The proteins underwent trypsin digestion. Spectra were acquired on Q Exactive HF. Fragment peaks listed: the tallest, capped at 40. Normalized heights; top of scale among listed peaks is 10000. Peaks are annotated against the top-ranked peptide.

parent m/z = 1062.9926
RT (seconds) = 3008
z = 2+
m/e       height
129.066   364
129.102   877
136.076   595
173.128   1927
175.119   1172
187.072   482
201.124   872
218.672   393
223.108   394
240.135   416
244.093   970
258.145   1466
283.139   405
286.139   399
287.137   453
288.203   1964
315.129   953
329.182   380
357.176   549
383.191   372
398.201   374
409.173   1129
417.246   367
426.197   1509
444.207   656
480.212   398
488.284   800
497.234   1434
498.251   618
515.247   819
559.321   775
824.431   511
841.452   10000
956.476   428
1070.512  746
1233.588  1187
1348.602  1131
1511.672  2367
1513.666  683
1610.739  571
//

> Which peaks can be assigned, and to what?
175.12 y1 +R; 288.20 y2 +I; 417.25 y3 +E; 488.28 y4 +A; 559.32 y5 +A; 841.45 y8 +PNA; 956.48 y9 +D; 1070.51 y10 +N; 1233.59 y11 +Y; 1348.60 y12 +D; 1511.67 y13 +Y; 1610.74 y14 +V; 201.12 b2 +SL; 258.15 b3 +G; 329.18 b4 +A; 444.21 b5 +D; 515.25 b6 +A; 824.43 y8-NH3; 240.14 b3-H2O; 426.20 b5-H2O; 497.23 b6-H2O; 173.13 a2; 129.07 GA internal; 187.07 AD internal; 244.09 GAD internal; 283.14 PNA internal; 286.14 DAV internal; 315.13 GADA internal; 357.18 LGAD internal; 136.08 immonium Y

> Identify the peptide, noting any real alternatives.
* SLGADAVYDYNDPNAAAEIR (confidence 0.99)

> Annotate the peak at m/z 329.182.
The signal at m/z 329.182 is annotated b4: the first 4 residues (SLGA), charge 1+.

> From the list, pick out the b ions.
b2, b3, b4, b5 and b6.